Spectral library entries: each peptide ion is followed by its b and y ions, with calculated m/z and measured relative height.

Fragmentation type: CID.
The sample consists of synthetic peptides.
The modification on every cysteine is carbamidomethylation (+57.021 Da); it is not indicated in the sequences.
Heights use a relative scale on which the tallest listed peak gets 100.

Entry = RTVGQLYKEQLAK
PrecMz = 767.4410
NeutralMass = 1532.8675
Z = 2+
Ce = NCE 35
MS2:
[218.150,1](y(2))  [258.156,4](b(2))  [328.198,1](b(6) 2+)  [331.234,7](y(3))  [357.224,6](b(3))  [409.730,1](b(7) 2+)  [414.246,5](b(4))  [440.250,1](y(7) 2+)
[459.293,10](y(4))  [473.777,2](b(8) 2+)  [538.298,5](b(9) 2+)  [542.305,27](b(5))  [588.335,15](y(5))  [589.332,3](y(10) 2+)  [602.328,14](b(10) 2+)  [638.867,10](y(11) 2+)
[655.389,49](b(6))  [658.870,16](b(11) 2+)  [689.390,3](y(12) 2+)  [694.388,37](b(12) 2+)  [716.430,16](y(6))  [818.452,100](b(7))  [879.493,9](y(7))  [946.547,44](b(8))
[992.578,4](y(8))  [1075.589,33](b(9))  [1120.636,1](y(9))  [1177.658,3](y(10))  [1203.648,18](b(10))  [1276.726,2](y(11))  [1316.732,15](b(11))  [1377.774,4](y(12))
[1387.769,5](b(12))
END

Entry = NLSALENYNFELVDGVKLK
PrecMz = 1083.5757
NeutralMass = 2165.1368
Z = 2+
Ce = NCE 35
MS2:
[315.166,1](b(3))  [386.203,5](b(4))  [388.292,10](y(3))  [487.360,2](y(4))  [499.287,7](b(5))  [500.806,2](y(9) 2+)  [544.382,50](y(5))  [574.340,2](y(10) 2+)
[628.330,11](b(6))  [631.361,3](y(11) 2+)  [659.409,36](y(6))  [742.373,21](b(7))  [758.477,29](y(7))  [769.914,4](y(13) 2+)  [834.436,9](y(14) 2+)  [871.561,83](y(8))
[905.436,23](b(8))  [926.496,34](y(16) 2+)  [953.981,11](b(17) 2+)  [970.012,73](y(17) 2+)  [1000.604,36](y(9))  [1010.523,14](b(18) 2+)  [1019.479,100](b(9))  [1026.554,15](y(18) 2+)
[1147.672,26](y(10))  [1166.548,13](b(10))  [1261.715,49](y(11))  [1295.590,31](b(11))  [1408.674,12](b(12))  [1424.778,31](y(12))  [1507.743,17](b(13))  [1538.821,50](y(13))
[1622.770,25](b(14))  [1667.864,33](y(14))  [1778.859,10](b(16))  [1780.948,17](y(15))  [1851.985,6](y(16))  [1906.954,4](b(17))  [1939.017,5](y(17))
END

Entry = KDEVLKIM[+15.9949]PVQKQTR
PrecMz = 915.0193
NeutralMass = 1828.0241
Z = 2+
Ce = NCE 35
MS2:
[276.167,1](y(2))  [373.172,3](b(3))  [404.225,4](y(3))  [428.754,1](y(7) 2+)  [472.240,7](b(4))  [487.273,1](b(8) 2+)  [502.271,1](y(8) 2+)  [532.320,9](y(4))
[558.813,2](y(9) 2+)  [585.324,28](b(5))  [585.334,28](b(10) 2+)  [622.861,6](y(10) 2+)  [649.363,1](b(11) 2+)  [660.379,9](y(5))  [679.403,6](y(11) 2+)  [713.410,36](b(12) 2+)
[713.419,36](b(6))  [728.937,9](y(12) 2+)  [759.447,4](y(6))  [793.458,78](y(13) 2+)  [826.503,48](b(7))  [850.972,26](y(14) 2+)  [856.500,100](y(7))  [973.539,20](b(8))
[1003.535,59](y(8))  [1070.591,1](b(9))  [1116.619,53](y(9))  [1169.660,4](b(10))  [1244.714,29](y(10))  [1297.718,3](b(11))  [1357.798,12](y(11))  [1425.813,3](b(12))
[1456.867,2](y(12))  [1553.872,1](b(13))  [1585.909,1](y(13))  [1654.920,2](b(14))  [1700.936,1](y(14))
END

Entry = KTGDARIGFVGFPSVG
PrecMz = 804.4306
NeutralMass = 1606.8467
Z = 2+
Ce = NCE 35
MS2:
[230.150,1](b(2))  [262.140,1](y(3))  [287.171,1](b(3))  [359.193,47](y(4))  [400.225,1](b(8) 2+)  [402.198,22](b(4))  [473.235,2](b(5))  [473.759,2](b(9) 2+)
[506.261,6](y(5))  [523.293,2](b(10) 2+)  [551.804,3](b(11) 2+)  [563.282,4](y(6))  [568.317,1](y(11) 2+)  [603.835,2](y(12) 2+)  [625.338,26](b(12) 2+)  [629.337,9](b(6))
[661.349,1](y(13) 2+)  [662.351,6](y(7))  [673.864,11](b(13) 2+)  [717.380,29](b(14) 2+)  [740.383,5](y(15) 2+)  [742.421,9](b(7))  [766.915,99](b(15) 2+)  [799.442,1](b(8))
[809.419,1](y(8))  [866.441,2](y(9))  [946.510,15](b(9))  [979.525,3](y(10))  [1045.579,38](b(10))  [1102.600,13](b(11))  [1135.626,5](y(11))  [1206.663,58](y(12))
[1249.669,100](b(12))  [1321.690,2](y(13))  [1346.722,1](b(13))  [1378.711,11](y(14))  [1433.754,1](b(14))  [1479.759,15](y(15))
END

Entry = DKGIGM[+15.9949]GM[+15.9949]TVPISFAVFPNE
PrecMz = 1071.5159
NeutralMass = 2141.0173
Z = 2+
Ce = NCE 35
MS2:
[359.156,35](y(3))  [414.235,1](b(4))  [471.256,1](b(5))  [506.225,37](y(4))  [560.262,1](b(11) 2+)  [605.293,3](y(5))  [618.292,1](b(6))  [660.320,1](b(13) 2+)
[675.313,1](b(7))  [676.330,5](y(6))  [769.373,1](b(15) 2+)  [818.907,3](b(16) 2+)  [822.348,2](b(8))  [823.398,4](y(7))  [892.442,7](b(17) 2+)  [910.430,8](y(8))
[923.396,4](b(9))  [997.989,4](b(19) 2+)  [1014.002,2](y(19) 2+)  [1022.465,100](b(10))  [1023.515,45](y(9))  [1120.567,76](y(10))  [1219.636,2](y(11))  [1232.601,16](b(12))
[1319.633,3](b(13))  [1320.683,3](y(12))  [1466.702,9](b(14))  [1467.719,6](y(13))  [1524.740,2](y(14))  [1537.739,7](b(15))  [1636.807,40](b(16))  [1671.776,1](y(15))
[1728.797,3](y(16))  [1783.876,51](b(17))  [1841.881,1](y(17))  [1880.928,1](b(18))  [1898.903,1](y(18))
END

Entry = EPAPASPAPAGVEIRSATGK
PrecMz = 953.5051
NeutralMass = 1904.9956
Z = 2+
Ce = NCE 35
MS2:
[298.140,1](b(3))  [305.182,3](y(3))  [376.219,1](y(4))  [395.193,1](b(4))  [463.251,3](y(5))  [466.230,1](b(5))  [509.288,1](y(10) 2+)  [544.807,1](y(11) 2+)
[553.262,3](b(6))  [593.333,5](y(12) 2+)  [619.352,7](y(6))  [628.852,1](y(13) 2+)  [650.314,1](b(7))  [720.894,7](y(15) 2+)  [721.352,17](b(8))  [722.383,2](b(15) 2+)
[732.436,15](y(7))  [756.412,1](y(16) 2+)  [801.418,1](b(17) 2+)  [804.939,100](y(17) 2+)  [818.404,1](b(9))  [840.457,40](y(18) 2+)  [851.942,2](b(18) 2+)  [861.479,13](y(8))
[880.452,6](b(19) 2+)  [889.441,91](b(10))  [960.547,2](y(9))  [1017.569,7](y(10))  [1045.531,2](b(12))  [1088.606,2](y(11))  [1174.574,3](b(13))  [1185.659,41](y(12))
[1256.696,5](y(13))  [1287.658,1](b(14))  [1353.749,47](y(14))  [1440.781,10](y(15))  [1443.759,1](b(15))  [1511.818,1](y(16))  [1530.791,1](b(16))  [1601.828,2](b(17))
[1608.870,4](y(17))  [1679.907,1](y(18))  [1702.876,1](b(18))  [1759.897,1](b(19))  [1776.960,1](y(19))
END

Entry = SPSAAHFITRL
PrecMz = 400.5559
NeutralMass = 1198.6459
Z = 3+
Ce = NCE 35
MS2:
[132.102,1](y(1))  [144.605,1](y(2) 2+)  [185.092,26](b(2))  [195.129,1](y(3) 2+)  [251.671,3](y(4) 2+)  [272.124,2](b(3))  [276.132,4](b(6) 2+)  [288.203,1](y(2))
[325.205,6](y(5) 2+)  [343.161,1](b(4))  [349.666,3](b(7) 2+)  [389.251,10](y(3))  [393.735,6](y(6) 2+)  [406.208,1](b(8) 2+)  [414.198,1](b(5))  [429.253,10](y(7) 2+)
[456.732,1](b(9) 2+)  [464.772,13](y(8) 2+)  [502.335,8](y(4))  [508.288,100](y(9) 2+)  [534.783,2](b(10) 2+)  [551.257,4](b(6))  [556.814,14](y(10) 2+)  [649.403,6](y(5))
[698.326,1](b(7))  [786.462,1](y(6))  [811.410,1](b(8))  [857.499,1](y(7))
END

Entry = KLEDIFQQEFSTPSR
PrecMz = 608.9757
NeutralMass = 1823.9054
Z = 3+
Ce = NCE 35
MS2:
[175.119,1](y(1))  [180.106,1](y(3) 2+)  [186.118,1](b(3) 2+)  [230.629,1](y(4) 2+)  [242.186,2](b(2))  [262.151,1](y(2))  [274.145,1](y(5) 2+)  [300.174,1](b(5) 2+)
[347.680,7](y(6) 2+)  [359.204,59](y(3))  [371.229,6](b(3))  [373.708,4](b(6) 2+)  [412.201,2](y(7) 2+)  [437.737,16](b(7) 2+)  [460.251,47](y(4))  [476.230,18](y(8) 2+)
[486.256,4](b(4))  [501.766,18](b(8) 2+)  [540.259,16](y(9) 2+)  [547.283,100](y(5))  [566.288,73](b(9) 2+)  [599.340,43](b(5))  [613.794,1](y(10) 2+)  [639.822,90](b(10) 2+)
[670.336,4](y(11) 2+)  [683.338,47](b(11) 2+)  [694.352,88](y(6))  [727.849,7](y(12) 2+)  [733.862,31](b(12) 2+)  [746.408,32](b(6))  [782.388,2](b(13) 2+)  [792.370,2](y(13) 2+)
[823.394,29](y(7))  [825.904,4](b(14) 2+)  [848.912,1](y(14) 2+)  [874.467,23](b(7))  [951.453,13](y(8))  [1002.525,9](b(8))  [1079.512,1](y(9))  [1131.568,12](b(9))
[1226.580,1](y(10))  [1278.636,1](b(10))  [1339.664,1](y(11))  [1365.668,1](b(11))  [1466.716,1](b(12))
END

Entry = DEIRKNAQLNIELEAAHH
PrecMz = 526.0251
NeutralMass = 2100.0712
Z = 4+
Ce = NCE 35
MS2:
[147.071,1](y(2) 2+)  [156.077,12](y(1))  [218.109,2](y(4) 2+)  [226.450,2](y(6) 3+)  [245.077,4](b(2))  [269.465,3](y(7) 3+)  [276.484,2](b(7) 3+)  [282.630,2](y(5) 2+)
[293.136,2](y(2))  [307.159,1](y(8) 3+)  [319.170,1](b(8) 3+)  [339.172,7](y(6) 2+)  [345.174,1](y(9) 3+)  [358.161,3](b(3))  [364.173,6](y(3))  [403.693,4](y(7) 2+)
[414.222,3](b(7) 2+)  [425.554,4](y(11) 3+)  [435.210,20](y(4))  [449.233,7](y(12) 3+)  [460.235,11](y(8) 2+)  [478.251,8](b(8) 2+)  [487.248,18](y(13) 3+)  [514.262,30](b(4))
[517.257,100](y(9) 2+)  [534.793,3](b(9) 2+)  [556.297,6](b(14) 3+)  [564.253,18](y(5))  [573.799,6](y(10) 2+)  [579.976,6](b(15) 3+)  [591.815,15](b(10) 2+)  [603.655,8](b(16) 3+)
[619.674,8](y(16) 3+)  [637.828,2](y(11) 2+)  [642.357,5](b(5))  [648.357,17](b(11) 2+)  [649.341,25](b(17) 3+)  [662.689,3](y(17) 3+)  [673.347,8](y(12) 2+)  [677.337,15](y(6))
[712.878,29](b(12) 2+)  [730.368,3](y(13) 2+)  [756.400,2](b(6))  [769.420,15](b(13) 2+)  [794.416,1](y(14) 2+)  [806.379,2](y(7))  [827.437,1](b(7))  [833.942,8](b(14) 2+)
[869.460,2](b(15) 2+)  [872.466,1](y(15) 2+)  [919.463,1](y(8))  [955.496,1](b(8))  [973.508,1](b(17) 2+)  [993.529,1](y(17) 2+)  [1033.506,1](y(9))  [1068.580,1](b(9))
[1146.590,1](y(10))  [1182.623,1](b(10))  [1274.649,1](y(11))  [1295.707,1](b(11))
END